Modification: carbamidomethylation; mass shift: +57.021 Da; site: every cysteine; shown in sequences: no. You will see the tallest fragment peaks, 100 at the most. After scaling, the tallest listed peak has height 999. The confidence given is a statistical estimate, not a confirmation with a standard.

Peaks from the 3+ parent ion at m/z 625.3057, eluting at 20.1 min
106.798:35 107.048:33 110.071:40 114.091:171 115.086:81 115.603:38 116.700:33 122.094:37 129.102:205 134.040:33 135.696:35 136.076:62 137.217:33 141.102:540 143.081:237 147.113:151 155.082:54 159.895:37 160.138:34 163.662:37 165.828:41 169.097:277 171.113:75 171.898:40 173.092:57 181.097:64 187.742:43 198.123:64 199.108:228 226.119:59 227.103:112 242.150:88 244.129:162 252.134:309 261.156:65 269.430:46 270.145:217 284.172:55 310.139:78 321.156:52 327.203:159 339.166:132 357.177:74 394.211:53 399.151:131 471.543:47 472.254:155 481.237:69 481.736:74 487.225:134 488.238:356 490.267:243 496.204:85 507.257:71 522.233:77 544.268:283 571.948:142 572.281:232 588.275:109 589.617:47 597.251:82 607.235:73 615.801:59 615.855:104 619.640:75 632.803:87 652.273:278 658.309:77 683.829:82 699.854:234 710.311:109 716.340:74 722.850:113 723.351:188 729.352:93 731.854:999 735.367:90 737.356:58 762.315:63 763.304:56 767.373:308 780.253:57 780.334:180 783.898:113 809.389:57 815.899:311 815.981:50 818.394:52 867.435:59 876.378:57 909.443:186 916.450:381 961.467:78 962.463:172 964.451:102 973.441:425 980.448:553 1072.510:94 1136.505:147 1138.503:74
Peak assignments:
y1 +K: 147.11
y2 +H: 284.17
y4 +TS: 472.25
y6 +GE: 658.31
y7 +A: 729.35
y9 +PM[Oxidation]: 973.44
y9^2+: 487.23
y10 +Y: 1136.51
y11^2+ +K: 632.80
y13^2+ +PT: 731.85
y14^2+ +A: 767.37
y15^2+ +P: 815.90
y15^3+: 544.27
b2 +AA: 143.08
b3 +T: 244.13
y1-H2O: 129.10
y9-CH4SO: 909.44
y10-CH4SO: 1072.51
y13-CH4SO^2+: 699.85
y13-H2O^2+: 722.85
y15-CH4SO^2+: 783.90
b3-H2O: 226.12
b5-H2O: 394.21
a2: 115.09
int ATP-H2O: 252.13
int ATP: 270.15
int PTK: 327.20
int PTKY: 490.27
Imm-H: 110.07
Imm-Y: 136.08
y13-H2O^2+ iso1: 723.35
Proposed peptides:
#1 AATPAPTKYPM[Oxidation]AGETSHK [99%]
Theoretical neutral mass: 1872.9040 Da
Share of listed intensity explained: 45%
Bonds covered: 12 of 17
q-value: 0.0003
Stretches of unproven order: P6-T7, P10-M11, G13-E14, T15-S16

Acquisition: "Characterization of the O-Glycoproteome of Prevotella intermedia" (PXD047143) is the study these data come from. Organism(s): Prevotella intermedia ATCC 25611 = DSM 20706. Sample details: strain: ATCC 25611. Proteins were proteolysed with trypsin. For these measurements the instrument was Orbitrap Fusion Lumos.